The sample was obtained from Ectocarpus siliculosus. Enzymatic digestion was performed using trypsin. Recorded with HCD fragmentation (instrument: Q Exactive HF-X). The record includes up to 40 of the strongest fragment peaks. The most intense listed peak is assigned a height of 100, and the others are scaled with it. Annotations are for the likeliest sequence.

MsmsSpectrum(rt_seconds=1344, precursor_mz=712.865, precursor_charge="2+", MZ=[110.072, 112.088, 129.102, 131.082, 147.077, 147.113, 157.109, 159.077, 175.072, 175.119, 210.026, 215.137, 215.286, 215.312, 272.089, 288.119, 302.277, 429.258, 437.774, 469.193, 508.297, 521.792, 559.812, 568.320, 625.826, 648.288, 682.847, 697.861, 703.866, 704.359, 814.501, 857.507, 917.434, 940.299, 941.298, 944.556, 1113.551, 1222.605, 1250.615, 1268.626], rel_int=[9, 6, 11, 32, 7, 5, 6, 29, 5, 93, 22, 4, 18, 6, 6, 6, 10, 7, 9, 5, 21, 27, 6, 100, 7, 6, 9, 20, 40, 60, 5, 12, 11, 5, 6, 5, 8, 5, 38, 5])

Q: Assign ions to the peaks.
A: 175.119 [y1] | 508.297 [y4] | 437.774 [y7²⁺] | 568.320 [y10²⁺] | 625.826 [y11²⁺] | 175.072 [b2] | 917.434 [b9] | 1113.551 [b11] | 1250.615 [b12] | 157.109 [y1-H2O] | 857.507 [y7-NH3] | 429.258 [y7-NH3²⁺] | 944.556 [y8-NH3] | 559.812 [y10-NH3²⁺] | 272.089 [b3-H2O] | 147.077 [a2] | 703.866 [precursor-H2O²⁺] | 704.359 [precursor-NH3²⁺] | 110.072 [imm(H)] | 112.088 [imm(R-NH3)]

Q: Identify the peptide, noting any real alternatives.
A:
* SSDSSSPLRPVHR	0.99

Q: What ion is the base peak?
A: At m/z 568.320: y10²⁺, corresponding to the last 10 residues (SSSPLRPVHR), charge 2+.